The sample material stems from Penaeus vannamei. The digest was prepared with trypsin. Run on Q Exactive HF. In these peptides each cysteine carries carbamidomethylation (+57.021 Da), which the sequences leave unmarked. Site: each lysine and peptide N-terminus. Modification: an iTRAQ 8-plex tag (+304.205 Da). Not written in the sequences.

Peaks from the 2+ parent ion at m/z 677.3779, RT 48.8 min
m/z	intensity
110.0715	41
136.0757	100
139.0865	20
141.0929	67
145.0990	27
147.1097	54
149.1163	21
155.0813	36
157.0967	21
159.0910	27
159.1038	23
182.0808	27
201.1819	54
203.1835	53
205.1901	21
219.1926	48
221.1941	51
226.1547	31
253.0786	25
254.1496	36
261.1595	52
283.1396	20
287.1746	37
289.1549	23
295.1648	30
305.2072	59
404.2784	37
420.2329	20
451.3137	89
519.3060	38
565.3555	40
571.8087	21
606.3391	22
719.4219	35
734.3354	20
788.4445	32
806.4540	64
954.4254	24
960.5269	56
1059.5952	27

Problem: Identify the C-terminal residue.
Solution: Residue: tyrosine (Y).

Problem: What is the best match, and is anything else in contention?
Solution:
#1 VDSLSPGVIY: 99%

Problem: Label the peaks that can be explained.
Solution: 182.0808 [y1], 295.1648 [y2], 404.2784 [b1], 519.3060 [b2], 606.3391 [b3], 719.4219 [b4], 806.4540 [b5], 960.5269 [b7], 1059.5952 [b8], 788.4445 [b5-H2O], 254.1496 [internal PGV], 136.0757 [imm Y]

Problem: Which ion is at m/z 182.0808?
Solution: The signal at m/z 182.0808 is annotated y1: the last residue (Y), charge 1+.